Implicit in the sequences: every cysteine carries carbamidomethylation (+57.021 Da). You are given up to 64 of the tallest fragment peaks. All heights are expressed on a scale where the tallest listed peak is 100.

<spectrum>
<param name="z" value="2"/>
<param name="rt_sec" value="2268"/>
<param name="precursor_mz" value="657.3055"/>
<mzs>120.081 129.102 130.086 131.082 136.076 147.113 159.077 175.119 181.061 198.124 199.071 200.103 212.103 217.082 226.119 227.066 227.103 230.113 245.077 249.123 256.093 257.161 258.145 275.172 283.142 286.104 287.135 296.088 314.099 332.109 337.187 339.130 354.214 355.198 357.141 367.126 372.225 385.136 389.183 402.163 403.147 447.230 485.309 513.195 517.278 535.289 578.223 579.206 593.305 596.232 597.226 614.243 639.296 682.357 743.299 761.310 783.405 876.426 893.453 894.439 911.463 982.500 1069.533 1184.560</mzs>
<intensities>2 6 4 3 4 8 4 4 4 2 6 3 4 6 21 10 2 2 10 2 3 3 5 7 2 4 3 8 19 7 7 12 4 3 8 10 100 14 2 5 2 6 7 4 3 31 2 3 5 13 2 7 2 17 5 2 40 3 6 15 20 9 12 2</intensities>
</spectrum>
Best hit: EDSAQTFYPQK
P(correct): 0.99
PTMs: none | Formula: C58H84N14O21 | Theoretical neutral mass: 1312.5935 Da | Precursor mass error: +2.2 ppm | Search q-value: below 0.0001 | Observed mass: 1312.596 Da
Annotation: immonium F 120.081; y1-H2O 129.102; y1-NH3 130.086; internal SA-CO 131.082; immonium Y 136.076; y1 147.113; internal SA 159.077; internal PQ-CO 198.124; internal AQ 200.103; internal QT-H2O 212.103; a2 217.082; internal PQ 226.119; b2-H2O 227.066; internal QT 230.113; b2 245.077; internal TF 249.123; y2-H2O 257.161; y2-NH3 258.145; y2 275.172; internal SAQ 287.135; b3-H2O 314.099; b3 332.109; y3-H2O 354.214; y3-NH3 355.198; y3 372.225; b4-H2O 385.136; internal YPQ 389.183; internal DSAQ 402.163; b4 403.147; y7-H2O++ 447.230; b5-H2O 513.195; y4-H2O 517.278; y4 535.289; b6-H2O 614.243; y5 682.357; b7-H2O 761.310; y6 783.405; y7-H2O 893.453; y7-NH3 894.439; y7 911.463; y8 982.500; y9 1069.533; y10 1184.560

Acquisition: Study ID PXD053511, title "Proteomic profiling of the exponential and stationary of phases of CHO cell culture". Origin (species): Cricetulus griseus. Sample conditions: strain: CHO-K1GS (non-antibody producing); material: cell pellet; medium: CD FortiCHO with 4 mM L-glutamine; treatment: cycloheximide before harvest; dose: 100 µg/ml for 5 min; time: 96 h (exponential phase). Protease: trypsin. MS instrument: Orbitrap Eclipse | fragmentation: HCD.